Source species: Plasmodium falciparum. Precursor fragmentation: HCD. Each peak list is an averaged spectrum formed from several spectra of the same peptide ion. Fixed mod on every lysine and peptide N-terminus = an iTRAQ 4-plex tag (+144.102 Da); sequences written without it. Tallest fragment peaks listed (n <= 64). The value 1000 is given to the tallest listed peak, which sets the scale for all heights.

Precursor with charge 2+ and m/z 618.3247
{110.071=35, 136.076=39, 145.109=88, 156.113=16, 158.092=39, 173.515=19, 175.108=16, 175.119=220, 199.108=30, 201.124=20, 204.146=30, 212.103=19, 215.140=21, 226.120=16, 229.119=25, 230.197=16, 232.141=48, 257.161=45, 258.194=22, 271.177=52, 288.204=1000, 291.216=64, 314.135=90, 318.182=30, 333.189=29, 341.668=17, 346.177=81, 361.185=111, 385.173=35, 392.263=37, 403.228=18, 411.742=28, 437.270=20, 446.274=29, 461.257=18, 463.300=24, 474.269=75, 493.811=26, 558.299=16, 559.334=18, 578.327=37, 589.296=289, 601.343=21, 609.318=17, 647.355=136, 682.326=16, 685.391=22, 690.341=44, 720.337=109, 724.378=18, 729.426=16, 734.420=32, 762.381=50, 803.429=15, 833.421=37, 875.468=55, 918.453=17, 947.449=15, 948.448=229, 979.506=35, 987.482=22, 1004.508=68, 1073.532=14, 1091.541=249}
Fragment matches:
288.204  y2
589.296  b4
948.448  b7
175.119  y1
647.355  y5
361.185  b2
720.337  b5
145.109  tag ion
474.269  b3
1004.508  y8
875.468  y7
271.177  y2-NH3
762.381  y6
232.141  b1
158.092  y1-NH3
833.421  b6
204.146  a1
446.274  a3
333.189  a2
229.119  int(LD)
987.482  y8-NH3
201.124  int(LD-CO)
403.228  y3
609.318  parent-H2O 2+
Sequence: SELDMLDIR (prob. 0.99)
Calculated monoisotopic mass: 1234.6349 Da
Residues the ladder does not order: none